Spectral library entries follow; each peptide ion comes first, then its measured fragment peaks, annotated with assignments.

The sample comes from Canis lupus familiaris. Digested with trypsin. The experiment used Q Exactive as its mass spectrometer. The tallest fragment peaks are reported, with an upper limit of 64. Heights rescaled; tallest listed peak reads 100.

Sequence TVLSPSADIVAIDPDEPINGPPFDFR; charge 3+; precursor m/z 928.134
201.123, 44 = b2
211.142, 15 = internal PI
212.102, 11
213.086, 25 = internal DP
227.101, 13 = internal EP
228.135, 11 = internal IN
300.155, 12 = internal ADI
314.207, 16 = b3
322.186, 100 = y2
325.186, 21 = internal PIN
328.114, 16 = internal DPD
342.127, 44 = internal PDE
347.228, 11
371.156, 61 = internal PSAD
437.210, 11 = y3
484.239, 27 = internal PSADI
505.714, 11
551.253, 12
552.263, 12 = internal PDEPI
553.265, 16
571.276, 10
580.292, 20 = y10++
583.310, 19 = internal PSADIV
654.338, 12
664.335, 16
670.344, 17
675.403, 13
681.338, 18 = y5
714.410, 23
741.378, 11
759.420, 15
771.376, 16 = b8
778.385, 57 = y6
779.951, 32
780.367, 10
835.406, 74 = y7
838.408, 12
856.493, 11
866.482, 13
878.432, 34
882.461, 13
884.461, 22 = b9
897.334, 14
915.404, 11
932.461, 29
949.450, 71 = y8
967.526, 11
991.494, 11
1045.555, 18
1062.535, 20 = y9
1142.564, 15 = y10-NH3
1159.582, 87 = y10
1201.684, 20
1288.637, 18 = y11
1290.634, 22
1292.669, 11
1369.551, 13
1428.805, 13
1500.704, 40 = y13
1501.714, 53 = y13 iso1
1616.693, 13
2092.767, 12
2246.425, 12
2589.566, 13
Certainty: secure, 99%

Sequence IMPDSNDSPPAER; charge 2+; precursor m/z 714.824
104.053, 14 = Imm-M
110.071, 21
124.112, 6
129.102, 64
130.086, 7
136.076, 31
141.102, 5
147.112, 11
158.092, 5 = y1-NH3
167.082, 5 = internal SP-H2O
169.133, 74
175.119, 44 = y1
185.092, 34 = internal SP
213.086, 53 = internal PD
217.136, 71 = a2
219.079, 7
235.082, 6
244.129, 7
245.077, 5
245.132, 8 = b2
247.074, 6
252.107, 5
253.092, 16
262.139, 16
282.108, 8 = internal PDS-H2O
288.202, 13
292.164, 8
300.118, 21 = internal PDS
304.161, 5 = y2
317.109, 7 = internal DSN
377.162, 5
408.138, 7
412.214, 5
414.160, 9 = internal PDSN
452.202, 6
472.248, 22 = y4
484.165, 6
492.188, 7
496.208, 5
509.268, 6
511.174, 6
512.159, 6
529.187, 21 = internal PDSND
552.277, 7 = y5-NH3
569.302, 94 = y5
583.755, 15 = y11-H2O++
592.761, 66 = y11++
599.267, 5
607.215, 14
616.218, 9 = internal PDSNDS
656.333, 100 = y6
735.311, 8
771.364, 19 = y7
772.357, 16
775.291, 5
815.028, 5
880.892, 5
885.399, 21 = y8
972.436, 66 = y9
1013.400, 6
1087.466, 37 = y10
1089.445, 8
1184.513, 80 = y11
1186.495, 16
Certainty: secure, 99%

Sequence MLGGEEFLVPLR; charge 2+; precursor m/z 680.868
102.055, 8 = Imm-E
104.053, 25 = Imm-M
110.071, 12
115.050, 6 = internal GG
120.080, 18 = Imm-F
129.101, 12
130.086, 4
133.085, 6
136.075, 14
143.118, 4 = internal LG-CO
147.113, 4
158.092, 4 = y1-NH3
167.055, 4
169.133, 8 = internal VP-CO
171.112, 7 = internal LG
172.115, 36
173.129, 11
175.118, 29 = y1
183.148, 4 = internal PL-CO
187.070, 6 = internal GE
197.129, 5 = internal VP
199.179, 29
204.133, 3
211.144, 4 = internal PL
211.169, 6
216.098, 4
217.136, 100 = a2
221.083, 4
225.042, 4
227.174, 14
228.133, 4 = internal LGG
239.094, 8
244.091, 10 = internal GGE
245.132, 14 = b2
279.046, 7
299.060, 4
350.083, 10
357.174, 4 = internal LGGE
368.227, 16 = y3-NH3
373.134, 4 = internal GGEE
385.254, 57 = y3
431.234, 5
463.166, 6
484.321, 20 = y4
560.273, 10
597.406, 20 = y5
633.291, 4
673.359, 15
744.474, 27 = y6
786.443, 13
787.436, 5
857.486, 9
873.513, 21 = y7
986.512, 6
1002.544, 8
1059.578, 10 = y9
1060.568, 8
1116.598, 70 = y10
1119.598, 4
1135.515, 23
1137.510, 7
1229.672, 6 = y11
1230.660, 4
1231.682, 4
Certainty: secure, 99%